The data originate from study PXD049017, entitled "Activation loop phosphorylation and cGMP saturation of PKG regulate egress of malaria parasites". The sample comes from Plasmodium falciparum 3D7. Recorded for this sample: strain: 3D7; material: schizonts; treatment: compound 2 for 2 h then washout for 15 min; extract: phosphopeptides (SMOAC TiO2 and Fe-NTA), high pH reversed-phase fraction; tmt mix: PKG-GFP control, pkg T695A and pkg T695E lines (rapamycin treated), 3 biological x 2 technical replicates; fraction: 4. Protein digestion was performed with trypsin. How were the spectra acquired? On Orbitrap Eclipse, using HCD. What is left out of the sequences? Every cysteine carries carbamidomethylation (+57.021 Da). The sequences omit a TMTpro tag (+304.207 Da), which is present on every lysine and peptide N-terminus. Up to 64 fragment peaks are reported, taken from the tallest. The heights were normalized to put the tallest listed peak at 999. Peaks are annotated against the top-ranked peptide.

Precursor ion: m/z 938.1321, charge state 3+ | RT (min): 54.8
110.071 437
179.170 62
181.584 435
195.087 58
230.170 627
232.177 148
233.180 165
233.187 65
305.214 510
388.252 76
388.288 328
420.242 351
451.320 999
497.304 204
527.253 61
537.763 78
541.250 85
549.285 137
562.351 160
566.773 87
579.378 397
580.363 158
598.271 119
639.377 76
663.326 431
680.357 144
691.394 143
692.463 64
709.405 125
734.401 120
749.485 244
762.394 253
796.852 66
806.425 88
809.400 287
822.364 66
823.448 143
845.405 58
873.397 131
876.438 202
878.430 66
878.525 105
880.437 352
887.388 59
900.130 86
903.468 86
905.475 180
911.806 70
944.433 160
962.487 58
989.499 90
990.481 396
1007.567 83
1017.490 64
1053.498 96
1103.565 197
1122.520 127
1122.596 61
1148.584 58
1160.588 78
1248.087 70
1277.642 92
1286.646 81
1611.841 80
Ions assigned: 451.32 y(1) +K, 580.36 y(2) +E, 709.41 y(3) +E, 823.45 y(4) +N, 1053.50 y(6) +DD, 527.25 y(6)²⁺, 420.24 b(1) +D, 549.29 b(2) +E, 663.33 b(3) +N, 762.39 b(4) +V, 876.44 b(5) +N, 990.48 b(6) +N, 1103.57 b(7) +I, 1160.59 b(8) +G, 562.35 y(2)-H2O, 691.39 y(3)-H2O, 806.43 y(4)-NH3, 1122.52 y(7)-H3PO4, 1611.84 y(9)-H3PO4, 1017.49 y(12)-NH3²⁺, 734.40 a(4), 962.49 a(6), 905.48 p-H3PO4³⁺, 305.21 cleaved tag
Likeliest peptide: DENVNNIGKS[Phospho]DDNEEK [99%]
Modifications: phosphorylation on S10; Molecular formula: C95[13C]21H190N25[15N]6O46P; Calculated monoisotopic mass: 2811.3745 Da; Precursor mass error: -0.0 ppm; Cleavages seen: 13 of 15; From protein: peptidylprolyl isomerase (PF3D7_0812500, Q8IAW1); Observed mass: 2811.374 Da; Stretches of unproven order: K9-S10